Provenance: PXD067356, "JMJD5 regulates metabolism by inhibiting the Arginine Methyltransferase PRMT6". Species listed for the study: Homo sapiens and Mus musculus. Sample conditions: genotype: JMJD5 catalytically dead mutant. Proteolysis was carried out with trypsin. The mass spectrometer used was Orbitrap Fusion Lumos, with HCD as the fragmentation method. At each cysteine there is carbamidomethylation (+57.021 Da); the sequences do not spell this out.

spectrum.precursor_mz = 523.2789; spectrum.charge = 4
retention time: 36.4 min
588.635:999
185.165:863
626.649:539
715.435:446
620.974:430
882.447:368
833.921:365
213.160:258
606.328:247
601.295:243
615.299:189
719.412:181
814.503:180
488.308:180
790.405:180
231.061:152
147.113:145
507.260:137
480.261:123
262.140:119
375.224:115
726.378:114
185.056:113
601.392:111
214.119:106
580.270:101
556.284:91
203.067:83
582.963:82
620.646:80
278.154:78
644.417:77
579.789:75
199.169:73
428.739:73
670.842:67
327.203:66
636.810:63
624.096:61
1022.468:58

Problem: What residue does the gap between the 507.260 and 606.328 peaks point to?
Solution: Taking the difference yields 99.068, in agreement with valine (V), residue mass 99.068.

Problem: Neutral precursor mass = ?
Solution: The expression (m/z − 1.00728) × 4 evaluates to 2089.086 Da.

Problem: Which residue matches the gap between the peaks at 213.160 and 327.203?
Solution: Taking the difference yields 114.043, in agreement with asparagine (N), residue mass 114.043.

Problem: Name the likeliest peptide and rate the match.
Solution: LVNPSQYRFEHLVTQMK
Match confidence: near certain
Lower-ranked matches: nothing close

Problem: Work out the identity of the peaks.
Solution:
  147.113 y1 +K
  278.154 y2 +M
  507.260 y4 +TQ
  606.328 y5 +V
  719.412 y6 +L
  428.739 y7^2 +H
  726.378 y11^2
  790.405 y12^2 +Q
  833.921 y13^2 +S
  556.284 y13^3
  882.447 y14^2 +P
  588.635 y14^3
  626.649 y15^3 +N
  213.160 b2 +LV
  327.203 b3 +N
  185.165 a2
  214.119 int(VN)
Apparently also in the isolation window: DDVNILLDK (2+, m/z 522.78): b2 231.061, y2 262.140, y3 375.224, y4 488.308, y5 601.392, y6 715.435, y7 814.503